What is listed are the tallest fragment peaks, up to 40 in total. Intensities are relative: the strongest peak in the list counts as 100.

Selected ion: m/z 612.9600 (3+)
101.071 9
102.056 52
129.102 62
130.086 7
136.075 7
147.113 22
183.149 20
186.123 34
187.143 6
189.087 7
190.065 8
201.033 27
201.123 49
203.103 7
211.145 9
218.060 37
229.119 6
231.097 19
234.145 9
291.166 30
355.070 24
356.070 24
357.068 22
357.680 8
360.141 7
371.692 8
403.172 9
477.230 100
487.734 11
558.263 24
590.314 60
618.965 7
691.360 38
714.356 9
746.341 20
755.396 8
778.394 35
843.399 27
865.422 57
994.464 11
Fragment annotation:
147.113  y1
234.145  y2
291.166  y3
477.230  y5
590.314  y6
691.360  y7
778.394  y8
865.422  y9
994.464  y10
218.060  b2
403.172  b4
714.356  b7
357.680  b7++
843.399  b8
129.102  y1-H2O
130.086  y1-NH3
190.065  a2
183.149  int. PI-CO
186.123  int. GK
189.087  int. ST
203.103  int. TE-CO
211.145  int. PI
231.097  int. TE
360.141  int. TEE
102.056  imm E
Ranked matches:
1. GC(cam)GKPITEESSTLGEGSK - 99%
Modified residues: carbamidomethylation on C2 | Molecular formula: C74H125N21O31S | Monoisotopic mass: 1835.8571 Da | Mass error: +0.6 ppm | Bonds covered: 12 of 17 | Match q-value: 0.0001 | Precursor neutral mass: 1835.858 Da | Stretches of unproven order: G1-C2, G3-K4, P5-T7, G14-E15

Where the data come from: The biological source of the sample is Macaca mulatta. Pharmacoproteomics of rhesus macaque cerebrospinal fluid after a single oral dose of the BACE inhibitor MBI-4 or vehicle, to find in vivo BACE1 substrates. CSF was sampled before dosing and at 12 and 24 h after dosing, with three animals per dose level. Sample conditions: material: cerebrospinal fluid. Digestion protease: trypsin. The spectra come from Q Exactive, and fragmentation was by HCD.